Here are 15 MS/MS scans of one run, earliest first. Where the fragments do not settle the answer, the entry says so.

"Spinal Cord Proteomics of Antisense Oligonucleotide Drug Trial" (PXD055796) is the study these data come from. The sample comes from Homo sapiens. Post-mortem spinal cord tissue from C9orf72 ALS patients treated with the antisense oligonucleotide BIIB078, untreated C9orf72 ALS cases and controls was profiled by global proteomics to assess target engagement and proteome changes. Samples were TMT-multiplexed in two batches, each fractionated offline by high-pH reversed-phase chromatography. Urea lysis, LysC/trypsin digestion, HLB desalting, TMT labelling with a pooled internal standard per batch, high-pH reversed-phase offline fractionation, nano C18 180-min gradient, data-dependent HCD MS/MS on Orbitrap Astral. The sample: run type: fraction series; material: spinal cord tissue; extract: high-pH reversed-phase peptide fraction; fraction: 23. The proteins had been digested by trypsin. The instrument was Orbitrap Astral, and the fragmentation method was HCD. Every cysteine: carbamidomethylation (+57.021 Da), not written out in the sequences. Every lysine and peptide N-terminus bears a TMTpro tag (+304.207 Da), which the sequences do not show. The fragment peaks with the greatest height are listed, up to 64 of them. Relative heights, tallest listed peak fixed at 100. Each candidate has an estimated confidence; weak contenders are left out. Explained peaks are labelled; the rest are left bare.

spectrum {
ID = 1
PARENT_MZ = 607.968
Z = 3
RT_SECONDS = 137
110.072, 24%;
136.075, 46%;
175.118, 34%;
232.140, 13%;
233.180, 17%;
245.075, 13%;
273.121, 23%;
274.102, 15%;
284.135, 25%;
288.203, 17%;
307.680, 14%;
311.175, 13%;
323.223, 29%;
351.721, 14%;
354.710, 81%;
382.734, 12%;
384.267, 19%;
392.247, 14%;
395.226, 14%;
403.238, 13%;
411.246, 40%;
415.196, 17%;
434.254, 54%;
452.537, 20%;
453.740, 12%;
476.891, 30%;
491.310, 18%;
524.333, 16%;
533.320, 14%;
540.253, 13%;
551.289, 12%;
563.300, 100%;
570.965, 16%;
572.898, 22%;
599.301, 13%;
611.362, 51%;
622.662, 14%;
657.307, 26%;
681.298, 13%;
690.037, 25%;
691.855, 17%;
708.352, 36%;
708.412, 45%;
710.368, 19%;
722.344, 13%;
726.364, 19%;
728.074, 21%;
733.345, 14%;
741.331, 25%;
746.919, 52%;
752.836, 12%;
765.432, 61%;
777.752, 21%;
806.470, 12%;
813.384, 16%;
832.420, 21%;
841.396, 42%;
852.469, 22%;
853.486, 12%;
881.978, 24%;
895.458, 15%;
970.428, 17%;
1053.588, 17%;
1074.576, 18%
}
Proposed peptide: no reliable match

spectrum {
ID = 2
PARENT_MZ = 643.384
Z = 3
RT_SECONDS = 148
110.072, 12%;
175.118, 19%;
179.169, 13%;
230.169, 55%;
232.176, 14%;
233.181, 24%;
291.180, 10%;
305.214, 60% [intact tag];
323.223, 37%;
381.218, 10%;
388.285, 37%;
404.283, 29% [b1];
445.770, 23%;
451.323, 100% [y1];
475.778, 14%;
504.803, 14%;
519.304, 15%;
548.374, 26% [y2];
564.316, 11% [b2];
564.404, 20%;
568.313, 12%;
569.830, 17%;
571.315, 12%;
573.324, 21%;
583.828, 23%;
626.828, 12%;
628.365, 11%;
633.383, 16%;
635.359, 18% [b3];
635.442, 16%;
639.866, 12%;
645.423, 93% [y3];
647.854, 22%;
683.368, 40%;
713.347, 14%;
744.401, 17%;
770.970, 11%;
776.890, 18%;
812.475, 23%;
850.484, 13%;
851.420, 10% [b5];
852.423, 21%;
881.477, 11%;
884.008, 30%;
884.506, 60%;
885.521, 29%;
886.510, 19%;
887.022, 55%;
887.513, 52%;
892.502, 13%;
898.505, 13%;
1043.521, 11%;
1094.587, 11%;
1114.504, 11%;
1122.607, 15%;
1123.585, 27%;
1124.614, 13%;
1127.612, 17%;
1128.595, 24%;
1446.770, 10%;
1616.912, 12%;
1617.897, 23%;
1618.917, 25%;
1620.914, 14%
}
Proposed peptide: VCASEKPPK 90%

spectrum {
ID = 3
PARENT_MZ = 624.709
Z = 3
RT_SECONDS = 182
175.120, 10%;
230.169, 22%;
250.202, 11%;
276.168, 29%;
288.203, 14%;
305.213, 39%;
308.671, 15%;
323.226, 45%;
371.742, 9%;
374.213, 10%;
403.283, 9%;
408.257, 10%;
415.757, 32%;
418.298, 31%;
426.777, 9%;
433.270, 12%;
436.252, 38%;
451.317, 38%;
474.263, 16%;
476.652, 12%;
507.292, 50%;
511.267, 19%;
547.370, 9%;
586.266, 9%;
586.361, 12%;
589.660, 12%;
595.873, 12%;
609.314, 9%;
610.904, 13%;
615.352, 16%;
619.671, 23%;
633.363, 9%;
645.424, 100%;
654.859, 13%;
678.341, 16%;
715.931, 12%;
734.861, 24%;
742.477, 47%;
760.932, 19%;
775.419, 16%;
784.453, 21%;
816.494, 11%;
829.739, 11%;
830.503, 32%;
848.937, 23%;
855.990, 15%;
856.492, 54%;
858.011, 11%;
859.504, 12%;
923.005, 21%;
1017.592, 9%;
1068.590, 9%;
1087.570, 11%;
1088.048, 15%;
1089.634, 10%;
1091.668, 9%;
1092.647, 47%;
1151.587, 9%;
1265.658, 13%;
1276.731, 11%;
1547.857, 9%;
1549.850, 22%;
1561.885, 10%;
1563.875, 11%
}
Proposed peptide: unassigned

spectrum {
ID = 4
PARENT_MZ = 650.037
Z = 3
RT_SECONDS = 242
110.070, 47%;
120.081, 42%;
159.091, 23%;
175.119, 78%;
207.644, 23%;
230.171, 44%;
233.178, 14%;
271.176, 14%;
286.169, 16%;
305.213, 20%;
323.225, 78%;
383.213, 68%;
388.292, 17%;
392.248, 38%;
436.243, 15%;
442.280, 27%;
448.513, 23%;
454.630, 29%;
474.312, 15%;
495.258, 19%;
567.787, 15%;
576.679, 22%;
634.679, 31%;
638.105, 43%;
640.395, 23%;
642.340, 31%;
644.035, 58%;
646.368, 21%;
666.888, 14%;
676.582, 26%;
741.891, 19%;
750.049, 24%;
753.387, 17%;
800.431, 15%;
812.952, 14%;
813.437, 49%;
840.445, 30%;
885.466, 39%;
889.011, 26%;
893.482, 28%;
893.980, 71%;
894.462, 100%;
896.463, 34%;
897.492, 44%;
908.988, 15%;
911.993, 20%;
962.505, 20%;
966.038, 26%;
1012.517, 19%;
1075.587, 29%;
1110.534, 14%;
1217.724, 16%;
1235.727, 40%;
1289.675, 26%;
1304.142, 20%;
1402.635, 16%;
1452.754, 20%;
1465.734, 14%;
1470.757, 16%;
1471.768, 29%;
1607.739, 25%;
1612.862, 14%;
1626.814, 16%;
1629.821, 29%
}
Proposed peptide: unidentified

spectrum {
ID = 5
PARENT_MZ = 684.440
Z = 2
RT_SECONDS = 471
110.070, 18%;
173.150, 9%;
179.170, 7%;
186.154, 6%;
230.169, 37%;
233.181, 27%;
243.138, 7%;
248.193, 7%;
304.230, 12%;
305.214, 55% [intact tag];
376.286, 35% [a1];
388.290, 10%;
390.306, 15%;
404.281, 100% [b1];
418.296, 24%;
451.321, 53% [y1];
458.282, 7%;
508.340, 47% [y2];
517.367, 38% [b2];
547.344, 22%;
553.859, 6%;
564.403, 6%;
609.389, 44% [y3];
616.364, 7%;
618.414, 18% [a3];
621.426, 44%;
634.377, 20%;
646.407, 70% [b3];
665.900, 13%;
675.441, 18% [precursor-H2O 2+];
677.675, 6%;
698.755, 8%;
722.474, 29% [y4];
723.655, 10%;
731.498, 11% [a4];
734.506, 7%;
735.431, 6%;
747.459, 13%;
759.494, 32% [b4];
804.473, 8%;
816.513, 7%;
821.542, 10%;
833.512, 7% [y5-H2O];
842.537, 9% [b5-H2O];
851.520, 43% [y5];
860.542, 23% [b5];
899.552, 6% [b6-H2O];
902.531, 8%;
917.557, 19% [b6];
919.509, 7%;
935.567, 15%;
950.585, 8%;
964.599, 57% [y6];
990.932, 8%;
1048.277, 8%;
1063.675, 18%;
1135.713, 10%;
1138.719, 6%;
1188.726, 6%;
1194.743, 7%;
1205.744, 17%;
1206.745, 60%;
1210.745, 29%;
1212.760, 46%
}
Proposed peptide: VLELTGK 85%

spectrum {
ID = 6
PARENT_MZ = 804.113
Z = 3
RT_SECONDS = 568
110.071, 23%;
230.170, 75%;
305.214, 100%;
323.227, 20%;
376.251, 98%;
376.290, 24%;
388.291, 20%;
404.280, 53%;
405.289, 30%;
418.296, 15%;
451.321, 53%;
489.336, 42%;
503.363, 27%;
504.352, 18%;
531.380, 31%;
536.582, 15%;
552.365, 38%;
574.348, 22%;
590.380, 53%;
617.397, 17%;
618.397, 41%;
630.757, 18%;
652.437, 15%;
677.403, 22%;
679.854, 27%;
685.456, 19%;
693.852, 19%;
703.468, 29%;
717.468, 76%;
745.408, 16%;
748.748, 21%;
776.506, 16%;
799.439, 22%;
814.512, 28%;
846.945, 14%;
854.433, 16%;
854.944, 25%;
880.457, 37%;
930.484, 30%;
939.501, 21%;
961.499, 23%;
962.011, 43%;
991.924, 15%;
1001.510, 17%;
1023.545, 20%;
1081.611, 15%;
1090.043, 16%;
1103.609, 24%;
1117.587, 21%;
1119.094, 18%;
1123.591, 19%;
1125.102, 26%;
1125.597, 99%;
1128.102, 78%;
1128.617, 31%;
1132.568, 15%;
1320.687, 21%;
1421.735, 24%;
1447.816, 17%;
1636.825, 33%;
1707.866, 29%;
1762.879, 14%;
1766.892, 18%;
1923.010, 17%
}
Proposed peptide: no peptide assigned

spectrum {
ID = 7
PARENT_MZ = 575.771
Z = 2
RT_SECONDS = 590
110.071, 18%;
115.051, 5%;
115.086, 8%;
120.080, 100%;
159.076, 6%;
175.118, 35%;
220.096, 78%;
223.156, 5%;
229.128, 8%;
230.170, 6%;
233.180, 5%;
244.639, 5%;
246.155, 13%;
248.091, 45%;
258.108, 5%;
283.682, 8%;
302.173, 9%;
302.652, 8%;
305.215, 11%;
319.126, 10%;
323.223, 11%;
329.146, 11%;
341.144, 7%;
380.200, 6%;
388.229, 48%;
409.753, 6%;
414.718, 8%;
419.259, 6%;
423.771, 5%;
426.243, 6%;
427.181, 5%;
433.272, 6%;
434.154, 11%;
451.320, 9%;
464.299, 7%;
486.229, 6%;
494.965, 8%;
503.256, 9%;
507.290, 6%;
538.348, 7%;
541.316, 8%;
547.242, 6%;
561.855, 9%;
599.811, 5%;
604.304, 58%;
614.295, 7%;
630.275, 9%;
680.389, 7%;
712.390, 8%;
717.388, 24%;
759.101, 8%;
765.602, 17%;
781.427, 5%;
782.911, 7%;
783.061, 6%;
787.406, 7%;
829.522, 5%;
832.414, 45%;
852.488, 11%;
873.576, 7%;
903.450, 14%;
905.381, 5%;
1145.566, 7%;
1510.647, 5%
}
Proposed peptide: unknown

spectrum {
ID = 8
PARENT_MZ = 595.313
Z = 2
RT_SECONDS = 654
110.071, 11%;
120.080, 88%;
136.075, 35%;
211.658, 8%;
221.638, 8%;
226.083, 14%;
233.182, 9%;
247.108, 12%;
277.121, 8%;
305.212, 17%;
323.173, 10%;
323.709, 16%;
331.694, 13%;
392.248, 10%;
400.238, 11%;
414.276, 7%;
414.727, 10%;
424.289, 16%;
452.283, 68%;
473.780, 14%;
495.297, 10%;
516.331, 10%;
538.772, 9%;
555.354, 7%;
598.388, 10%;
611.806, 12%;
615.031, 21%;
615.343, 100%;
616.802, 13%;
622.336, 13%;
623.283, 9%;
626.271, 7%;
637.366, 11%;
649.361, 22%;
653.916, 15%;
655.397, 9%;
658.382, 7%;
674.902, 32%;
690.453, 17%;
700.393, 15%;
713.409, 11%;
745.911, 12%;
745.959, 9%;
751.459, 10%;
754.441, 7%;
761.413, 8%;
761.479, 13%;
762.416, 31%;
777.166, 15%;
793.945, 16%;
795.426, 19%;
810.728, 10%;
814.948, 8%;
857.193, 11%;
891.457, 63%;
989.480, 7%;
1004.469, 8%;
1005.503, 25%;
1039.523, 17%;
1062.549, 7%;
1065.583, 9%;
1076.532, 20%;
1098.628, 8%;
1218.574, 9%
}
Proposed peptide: unknown

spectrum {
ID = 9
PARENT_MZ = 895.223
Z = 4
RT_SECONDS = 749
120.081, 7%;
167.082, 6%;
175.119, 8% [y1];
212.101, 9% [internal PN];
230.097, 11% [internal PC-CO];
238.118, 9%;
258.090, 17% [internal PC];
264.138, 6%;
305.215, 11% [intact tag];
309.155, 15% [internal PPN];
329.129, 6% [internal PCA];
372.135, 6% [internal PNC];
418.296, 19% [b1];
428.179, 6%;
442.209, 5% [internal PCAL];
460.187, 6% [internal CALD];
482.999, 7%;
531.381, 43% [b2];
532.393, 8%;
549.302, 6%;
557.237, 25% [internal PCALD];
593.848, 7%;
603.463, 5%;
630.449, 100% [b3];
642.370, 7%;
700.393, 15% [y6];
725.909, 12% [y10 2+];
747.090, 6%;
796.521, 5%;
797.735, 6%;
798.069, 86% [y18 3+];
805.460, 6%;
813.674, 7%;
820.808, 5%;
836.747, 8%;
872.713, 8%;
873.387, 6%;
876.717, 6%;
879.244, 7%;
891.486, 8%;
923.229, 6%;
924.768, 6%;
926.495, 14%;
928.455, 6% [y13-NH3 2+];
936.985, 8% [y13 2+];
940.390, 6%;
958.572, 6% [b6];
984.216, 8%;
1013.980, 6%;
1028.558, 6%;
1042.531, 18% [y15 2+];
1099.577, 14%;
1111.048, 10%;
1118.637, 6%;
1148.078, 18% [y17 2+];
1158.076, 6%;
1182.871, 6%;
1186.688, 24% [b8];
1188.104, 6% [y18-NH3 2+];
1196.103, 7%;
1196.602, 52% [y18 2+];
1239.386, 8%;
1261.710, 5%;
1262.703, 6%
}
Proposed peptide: LLVPCALDPPNPNCYVCASKPEVTVR 90%

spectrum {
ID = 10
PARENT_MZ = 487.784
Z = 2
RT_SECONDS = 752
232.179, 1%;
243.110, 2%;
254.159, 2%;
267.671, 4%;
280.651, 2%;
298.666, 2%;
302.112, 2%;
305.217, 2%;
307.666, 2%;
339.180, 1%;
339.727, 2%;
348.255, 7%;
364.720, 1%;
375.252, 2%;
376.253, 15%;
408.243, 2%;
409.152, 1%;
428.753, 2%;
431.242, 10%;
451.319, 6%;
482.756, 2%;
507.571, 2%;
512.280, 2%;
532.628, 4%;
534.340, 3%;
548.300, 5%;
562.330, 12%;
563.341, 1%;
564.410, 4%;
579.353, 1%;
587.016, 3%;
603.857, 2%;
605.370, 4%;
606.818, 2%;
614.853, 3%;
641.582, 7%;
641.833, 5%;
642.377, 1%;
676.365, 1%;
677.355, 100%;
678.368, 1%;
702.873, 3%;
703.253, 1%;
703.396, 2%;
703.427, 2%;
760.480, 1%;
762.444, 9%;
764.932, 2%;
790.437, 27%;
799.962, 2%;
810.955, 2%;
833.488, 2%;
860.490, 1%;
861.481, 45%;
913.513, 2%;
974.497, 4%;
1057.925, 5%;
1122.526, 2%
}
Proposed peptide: no reliable match

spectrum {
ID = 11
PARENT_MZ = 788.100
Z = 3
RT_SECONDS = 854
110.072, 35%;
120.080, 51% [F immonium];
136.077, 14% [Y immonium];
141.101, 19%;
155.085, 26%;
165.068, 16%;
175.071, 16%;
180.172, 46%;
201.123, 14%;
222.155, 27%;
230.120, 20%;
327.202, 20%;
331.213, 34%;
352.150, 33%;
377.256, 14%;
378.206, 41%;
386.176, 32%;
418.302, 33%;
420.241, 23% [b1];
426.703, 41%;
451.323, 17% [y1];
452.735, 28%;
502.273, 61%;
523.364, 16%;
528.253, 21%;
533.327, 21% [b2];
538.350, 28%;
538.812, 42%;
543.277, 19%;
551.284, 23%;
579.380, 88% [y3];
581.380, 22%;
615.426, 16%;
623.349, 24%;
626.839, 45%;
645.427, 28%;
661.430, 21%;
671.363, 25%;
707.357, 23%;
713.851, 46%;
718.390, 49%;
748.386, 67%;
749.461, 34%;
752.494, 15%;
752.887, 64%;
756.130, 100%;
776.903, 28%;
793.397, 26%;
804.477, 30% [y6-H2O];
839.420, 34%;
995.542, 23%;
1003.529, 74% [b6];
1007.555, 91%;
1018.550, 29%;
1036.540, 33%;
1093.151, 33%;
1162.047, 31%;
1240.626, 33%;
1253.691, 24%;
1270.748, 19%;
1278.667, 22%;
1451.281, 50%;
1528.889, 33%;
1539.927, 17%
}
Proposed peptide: DINQEVYNFLATAGAK 45%

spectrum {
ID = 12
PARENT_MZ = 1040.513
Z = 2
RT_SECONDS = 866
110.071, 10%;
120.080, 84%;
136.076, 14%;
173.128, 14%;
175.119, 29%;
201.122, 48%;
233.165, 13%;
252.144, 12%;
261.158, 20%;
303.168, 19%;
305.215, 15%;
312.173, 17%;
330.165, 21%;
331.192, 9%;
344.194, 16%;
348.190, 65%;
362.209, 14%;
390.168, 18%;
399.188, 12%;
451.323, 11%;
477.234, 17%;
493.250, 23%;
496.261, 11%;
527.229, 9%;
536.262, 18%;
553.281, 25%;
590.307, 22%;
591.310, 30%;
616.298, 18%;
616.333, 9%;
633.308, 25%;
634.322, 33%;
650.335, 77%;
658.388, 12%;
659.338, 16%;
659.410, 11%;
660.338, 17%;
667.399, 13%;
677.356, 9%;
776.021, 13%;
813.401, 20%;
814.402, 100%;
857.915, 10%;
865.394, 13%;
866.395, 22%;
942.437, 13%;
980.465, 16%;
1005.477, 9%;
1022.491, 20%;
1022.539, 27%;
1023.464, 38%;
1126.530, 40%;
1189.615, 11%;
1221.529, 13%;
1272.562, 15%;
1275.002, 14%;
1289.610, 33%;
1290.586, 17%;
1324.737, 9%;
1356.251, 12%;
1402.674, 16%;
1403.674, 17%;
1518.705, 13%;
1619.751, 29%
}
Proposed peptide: no reliable match

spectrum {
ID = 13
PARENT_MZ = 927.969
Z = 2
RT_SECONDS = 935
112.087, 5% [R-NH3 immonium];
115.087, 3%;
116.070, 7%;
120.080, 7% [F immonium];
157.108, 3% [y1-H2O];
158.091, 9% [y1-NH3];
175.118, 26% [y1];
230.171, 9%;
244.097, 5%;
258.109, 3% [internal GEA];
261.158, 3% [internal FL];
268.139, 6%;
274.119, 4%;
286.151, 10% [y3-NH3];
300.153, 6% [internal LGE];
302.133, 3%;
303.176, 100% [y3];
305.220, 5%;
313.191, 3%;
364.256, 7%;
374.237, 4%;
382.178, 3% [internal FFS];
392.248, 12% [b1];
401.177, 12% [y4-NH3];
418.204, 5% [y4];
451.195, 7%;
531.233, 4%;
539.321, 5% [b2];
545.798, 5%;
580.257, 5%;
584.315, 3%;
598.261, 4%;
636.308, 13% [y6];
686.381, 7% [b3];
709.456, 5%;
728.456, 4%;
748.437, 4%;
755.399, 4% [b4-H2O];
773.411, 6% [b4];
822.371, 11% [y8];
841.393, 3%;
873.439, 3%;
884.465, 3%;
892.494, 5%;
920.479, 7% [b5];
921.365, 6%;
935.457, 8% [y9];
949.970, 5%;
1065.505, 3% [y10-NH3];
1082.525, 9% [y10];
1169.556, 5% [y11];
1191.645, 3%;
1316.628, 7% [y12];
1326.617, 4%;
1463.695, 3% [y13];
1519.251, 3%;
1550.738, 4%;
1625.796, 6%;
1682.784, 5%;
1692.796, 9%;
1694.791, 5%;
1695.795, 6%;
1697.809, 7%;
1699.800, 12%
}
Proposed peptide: SFFSFLGEAFDGAR 99%

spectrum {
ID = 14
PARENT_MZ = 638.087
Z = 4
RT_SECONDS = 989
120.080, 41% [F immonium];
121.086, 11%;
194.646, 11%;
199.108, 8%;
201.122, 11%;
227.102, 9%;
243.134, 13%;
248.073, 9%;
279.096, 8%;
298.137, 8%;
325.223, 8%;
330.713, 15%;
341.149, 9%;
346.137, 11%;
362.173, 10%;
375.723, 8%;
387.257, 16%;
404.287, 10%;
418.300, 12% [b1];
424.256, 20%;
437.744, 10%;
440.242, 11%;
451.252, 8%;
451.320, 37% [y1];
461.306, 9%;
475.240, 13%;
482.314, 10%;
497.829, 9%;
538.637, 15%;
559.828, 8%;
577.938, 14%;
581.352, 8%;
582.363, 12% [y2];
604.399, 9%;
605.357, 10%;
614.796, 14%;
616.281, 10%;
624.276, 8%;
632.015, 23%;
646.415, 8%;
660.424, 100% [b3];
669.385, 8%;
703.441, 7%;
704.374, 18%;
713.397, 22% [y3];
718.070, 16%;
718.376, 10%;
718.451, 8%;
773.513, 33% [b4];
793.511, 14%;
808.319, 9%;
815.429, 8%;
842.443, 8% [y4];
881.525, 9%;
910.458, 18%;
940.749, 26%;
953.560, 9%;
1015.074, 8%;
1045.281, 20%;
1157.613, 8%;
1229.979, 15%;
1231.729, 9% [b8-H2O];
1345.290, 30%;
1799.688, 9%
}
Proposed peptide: LLELFTDLSCNPEMMK 90%

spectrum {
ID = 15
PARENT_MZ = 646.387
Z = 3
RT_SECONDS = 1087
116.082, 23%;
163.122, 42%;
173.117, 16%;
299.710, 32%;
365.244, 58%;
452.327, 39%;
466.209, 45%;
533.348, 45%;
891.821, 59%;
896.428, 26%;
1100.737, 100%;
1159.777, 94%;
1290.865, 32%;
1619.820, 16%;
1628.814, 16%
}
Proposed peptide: unidentified